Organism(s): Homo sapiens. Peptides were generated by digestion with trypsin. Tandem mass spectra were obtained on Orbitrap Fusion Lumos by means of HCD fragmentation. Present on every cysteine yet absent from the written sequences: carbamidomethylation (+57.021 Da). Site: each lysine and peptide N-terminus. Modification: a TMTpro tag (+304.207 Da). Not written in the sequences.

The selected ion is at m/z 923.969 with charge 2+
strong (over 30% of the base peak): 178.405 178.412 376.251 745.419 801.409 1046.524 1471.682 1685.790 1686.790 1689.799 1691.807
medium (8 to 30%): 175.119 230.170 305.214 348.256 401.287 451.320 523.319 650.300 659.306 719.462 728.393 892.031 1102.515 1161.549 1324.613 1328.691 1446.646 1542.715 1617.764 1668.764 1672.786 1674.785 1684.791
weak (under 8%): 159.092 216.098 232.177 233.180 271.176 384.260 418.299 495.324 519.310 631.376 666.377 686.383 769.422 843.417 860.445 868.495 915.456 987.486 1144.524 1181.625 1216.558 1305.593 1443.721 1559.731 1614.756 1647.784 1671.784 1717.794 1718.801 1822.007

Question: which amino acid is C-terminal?
Arginine (R).

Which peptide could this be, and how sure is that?
AFYDWDNTELIR
Confidence: 99%
Other possibilities: none found

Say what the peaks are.
| m/z | ion |
|---|---|
| 1046.524 | y8 |
| 745.419 | y6 |
| 801.409 | b4 |
| 376.251 | b1 |
| 1471.682 | y11 |
| 175.119 | y1 |
| 1102.515 | b6 |
| 1324.613 | y10 |
| 523.319 | b2 |
| 401.287 | y3 |
| 1161.549 | y9 |
| 305.214 | tag ion |
| 348.256 | a1 |
| 1542.715 | b10-NH3 |
| 1446.646 | b9 |
| 728.393 | y6-NH3 |
| 1559.731 | b10 |
| 686.383 | b3 |
| 860.445 | y7 |
| 1216.558 | b7 |
| 631.376 | y5 |
| 384.260 | y3-NH3 |
| 987.486 | b5 |
| 1144.524 | y9-NH3 |
| 915.456 | precursor-NH3²⁺ |
| 216.098 | internal NT |
| 159.092 | W immonium |
| 271.176 | y2-NH3 |
| 495.324 | a2 |
| 843.417 | y7-NH3 |

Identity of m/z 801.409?
Identity of m/z 801.409: b4 - the first 4 residues (AFYD), charge 1+.

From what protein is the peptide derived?
Coatomer subunit beta' (COPB2, P35606), residues 448 to 459.

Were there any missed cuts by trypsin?
There are none.

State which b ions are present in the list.
b1, b2, b3, b4, b5, b6, b7, b9 and b10.